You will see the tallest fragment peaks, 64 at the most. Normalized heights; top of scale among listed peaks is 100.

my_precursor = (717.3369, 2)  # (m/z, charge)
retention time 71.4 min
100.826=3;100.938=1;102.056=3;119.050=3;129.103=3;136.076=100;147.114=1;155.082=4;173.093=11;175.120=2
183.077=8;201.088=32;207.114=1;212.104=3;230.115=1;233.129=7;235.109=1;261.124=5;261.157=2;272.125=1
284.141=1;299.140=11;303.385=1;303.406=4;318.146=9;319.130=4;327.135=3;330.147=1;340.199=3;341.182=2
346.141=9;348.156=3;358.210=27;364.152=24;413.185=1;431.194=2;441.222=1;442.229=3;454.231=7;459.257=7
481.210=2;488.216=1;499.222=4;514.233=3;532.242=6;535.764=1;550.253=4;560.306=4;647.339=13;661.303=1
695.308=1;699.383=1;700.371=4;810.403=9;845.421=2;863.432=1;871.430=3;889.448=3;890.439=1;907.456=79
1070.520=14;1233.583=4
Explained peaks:
ion	m/z
a1	102.056
y1-H2O	129.103
Y immonium	136.076
y1	147.114
a2	173.093
b2-H2O	183.077
b2	201.088
internal-AY-CO	207.114
internal-PN	212.104
internal-YP-CO	233.129
internal-AY	235.109
internal-YP	261.124
y2	261.157
internal-YY-CO	299.140
internal-YY	327.135
internal-PYS-H2O	330.147
y3-H2O	340.199
y3-NH3	341.182
b3-H2O	346.141
internal-PYS	348.156
y3	358.210
b3	364.152
y4-NH3	442.229
y8^2+	454.231
y4	459.257
y9^2+	535.764
internal-PYSTT	550.253
y5	560.306
y6	647.339
y7	810.403
y8-H2O	889.448
y8	907.456
y9	1070.520
y10	1233.583
Best match: EAYYPYSTTPNK (0.99)
Mods: none
Formula: C66H92N14O22
Theoretical neutral mass: 1432.6511 Da
Precursor mass error: +5.7 ppm
Share of listed intensity explained: 86%
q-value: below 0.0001
Source protein: NADH dehydrogenase [ubiquinone] 1 alpha subcomplex subunit 12 (ND-B17.2, Q9VQD7)
Taxon: Drosophila melanogaster

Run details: Source organism: Drosophila melanogaster. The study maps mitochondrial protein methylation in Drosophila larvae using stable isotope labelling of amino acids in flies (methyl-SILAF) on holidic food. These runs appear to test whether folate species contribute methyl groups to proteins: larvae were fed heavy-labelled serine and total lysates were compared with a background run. The proteins were cleaved with trypsin. Dissociation method: HCD.